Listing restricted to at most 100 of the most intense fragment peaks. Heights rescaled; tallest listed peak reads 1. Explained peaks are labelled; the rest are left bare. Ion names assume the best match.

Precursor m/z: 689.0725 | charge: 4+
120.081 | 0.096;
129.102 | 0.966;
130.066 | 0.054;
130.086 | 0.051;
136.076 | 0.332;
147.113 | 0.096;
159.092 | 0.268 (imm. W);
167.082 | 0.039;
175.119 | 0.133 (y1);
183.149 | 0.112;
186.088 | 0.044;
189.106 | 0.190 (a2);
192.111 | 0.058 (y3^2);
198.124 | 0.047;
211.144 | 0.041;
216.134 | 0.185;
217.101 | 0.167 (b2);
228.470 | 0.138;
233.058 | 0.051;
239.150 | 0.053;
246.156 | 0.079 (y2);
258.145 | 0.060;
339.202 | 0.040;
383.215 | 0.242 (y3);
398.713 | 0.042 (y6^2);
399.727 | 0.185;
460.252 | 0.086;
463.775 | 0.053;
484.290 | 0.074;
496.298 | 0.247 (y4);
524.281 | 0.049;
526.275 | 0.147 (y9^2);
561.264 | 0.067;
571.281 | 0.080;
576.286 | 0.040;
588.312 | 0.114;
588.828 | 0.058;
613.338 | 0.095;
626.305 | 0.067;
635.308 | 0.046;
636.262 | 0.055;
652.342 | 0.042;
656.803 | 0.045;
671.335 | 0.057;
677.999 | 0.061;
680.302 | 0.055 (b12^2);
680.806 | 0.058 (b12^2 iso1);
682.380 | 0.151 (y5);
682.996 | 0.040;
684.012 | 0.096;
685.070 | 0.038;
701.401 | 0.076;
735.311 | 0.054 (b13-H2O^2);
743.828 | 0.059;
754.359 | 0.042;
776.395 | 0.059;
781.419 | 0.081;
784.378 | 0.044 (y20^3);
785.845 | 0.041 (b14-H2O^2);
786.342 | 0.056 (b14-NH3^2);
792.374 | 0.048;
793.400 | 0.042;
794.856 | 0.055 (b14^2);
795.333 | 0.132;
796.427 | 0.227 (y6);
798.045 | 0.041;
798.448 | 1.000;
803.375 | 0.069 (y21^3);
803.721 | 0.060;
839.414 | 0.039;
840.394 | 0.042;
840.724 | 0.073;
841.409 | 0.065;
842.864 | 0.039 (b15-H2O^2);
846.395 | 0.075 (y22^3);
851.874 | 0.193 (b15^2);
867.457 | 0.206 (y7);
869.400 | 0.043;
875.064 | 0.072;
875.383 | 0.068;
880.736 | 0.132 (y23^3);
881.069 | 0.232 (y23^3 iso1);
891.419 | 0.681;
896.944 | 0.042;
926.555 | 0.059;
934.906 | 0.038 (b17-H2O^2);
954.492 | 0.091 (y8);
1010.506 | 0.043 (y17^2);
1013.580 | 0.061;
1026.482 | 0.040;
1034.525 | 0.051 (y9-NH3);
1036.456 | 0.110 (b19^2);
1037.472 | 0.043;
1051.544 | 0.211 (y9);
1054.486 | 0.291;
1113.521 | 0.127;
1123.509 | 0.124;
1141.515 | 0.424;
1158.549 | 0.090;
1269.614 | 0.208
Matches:
- ICEGSEDKERPDQTNPSANWLHAR, probability 99%
Calculated monoisotopic mass: 2752.2623 Da | Error: -0.5 ppm | Bond coverage: 16 of 23 | Taxon: Homo sapiens | Neutral mass: 2752.261 Da
Another precursor seems to contribute: VRIDEYDYSKPIQGQQK, charge 3, m/z 689.69; its peaks: y1 = 147.113, y4 = 460.252, b4 = 484.290, y5 = 588.312, b6 = 776.395, y7 = 798.448, b7 = 891.419, y9 = 1013.580, b8 = 1054.486, b9 = 1141.515, b10 = 1269.614

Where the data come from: Sample species: Homo sapiens. Sample details: strain: HEK-293T; material: nuclear extract; extract: mNeonGreen-Trap immunoprecipitation. The protease used was trypsin. Measured on Orbitrap Exploris 480 (HCD).